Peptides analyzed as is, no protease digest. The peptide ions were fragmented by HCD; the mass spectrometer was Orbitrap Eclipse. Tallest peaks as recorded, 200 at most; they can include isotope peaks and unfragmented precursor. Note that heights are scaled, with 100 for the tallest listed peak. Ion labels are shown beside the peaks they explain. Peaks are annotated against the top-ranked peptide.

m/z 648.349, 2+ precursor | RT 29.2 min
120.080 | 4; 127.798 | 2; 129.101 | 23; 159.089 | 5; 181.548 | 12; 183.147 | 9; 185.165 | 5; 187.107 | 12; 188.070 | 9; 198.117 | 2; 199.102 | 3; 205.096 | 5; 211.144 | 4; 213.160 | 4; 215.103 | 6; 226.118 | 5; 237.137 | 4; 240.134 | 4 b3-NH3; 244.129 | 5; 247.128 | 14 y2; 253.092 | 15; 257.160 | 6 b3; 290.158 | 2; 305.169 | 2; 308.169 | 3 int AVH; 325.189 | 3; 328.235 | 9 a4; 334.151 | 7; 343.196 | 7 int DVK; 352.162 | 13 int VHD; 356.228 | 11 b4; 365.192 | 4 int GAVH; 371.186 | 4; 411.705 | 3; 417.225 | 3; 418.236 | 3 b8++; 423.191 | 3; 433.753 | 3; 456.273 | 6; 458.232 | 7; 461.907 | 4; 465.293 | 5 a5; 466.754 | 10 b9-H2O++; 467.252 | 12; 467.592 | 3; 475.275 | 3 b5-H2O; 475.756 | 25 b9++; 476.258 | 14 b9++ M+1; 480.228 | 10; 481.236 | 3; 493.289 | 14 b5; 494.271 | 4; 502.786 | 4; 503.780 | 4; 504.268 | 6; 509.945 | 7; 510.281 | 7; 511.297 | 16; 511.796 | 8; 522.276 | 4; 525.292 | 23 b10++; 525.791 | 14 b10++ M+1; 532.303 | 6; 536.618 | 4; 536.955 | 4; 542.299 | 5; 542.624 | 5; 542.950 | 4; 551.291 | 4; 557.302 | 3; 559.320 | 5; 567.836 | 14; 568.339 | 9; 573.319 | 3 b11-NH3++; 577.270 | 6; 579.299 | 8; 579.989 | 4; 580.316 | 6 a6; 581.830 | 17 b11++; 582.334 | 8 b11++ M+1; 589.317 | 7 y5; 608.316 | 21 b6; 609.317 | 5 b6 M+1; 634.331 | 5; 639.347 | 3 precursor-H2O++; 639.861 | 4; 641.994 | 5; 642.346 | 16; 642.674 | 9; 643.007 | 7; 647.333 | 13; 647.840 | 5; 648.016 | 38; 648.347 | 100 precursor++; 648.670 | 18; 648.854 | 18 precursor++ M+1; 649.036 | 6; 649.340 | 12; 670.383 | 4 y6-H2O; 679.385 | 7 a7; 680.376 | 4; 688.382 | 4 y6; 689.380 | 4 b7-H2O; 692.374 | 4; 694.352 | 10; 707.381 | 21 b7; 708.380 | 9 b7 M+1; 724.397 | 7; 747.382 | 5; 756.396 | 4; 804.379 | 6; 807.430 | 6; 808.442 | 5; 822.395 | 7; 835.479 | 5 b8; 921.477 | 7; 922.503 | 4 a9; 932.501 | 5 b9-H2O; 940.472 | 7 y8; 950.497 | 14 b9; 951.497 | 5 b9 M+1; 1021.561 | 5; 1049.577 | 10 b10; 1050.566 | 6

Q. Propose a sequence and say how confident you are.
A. KGAVHDVKDVLD
Posterior probability: 99%

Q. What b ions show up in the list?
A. b3, b4, b5, b6, b7, b8, b9, b10 and b11.

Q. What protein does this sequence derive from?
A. Dermcidin (DCD, P81605), residues 96 to 107.

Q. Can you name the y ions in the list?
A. y2, y5, y6 and y8.

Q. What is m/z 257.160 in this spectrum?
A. The peak at m/z 257.160 belongs to b3, i.e. the first 3 residues (KGA), charge 1+.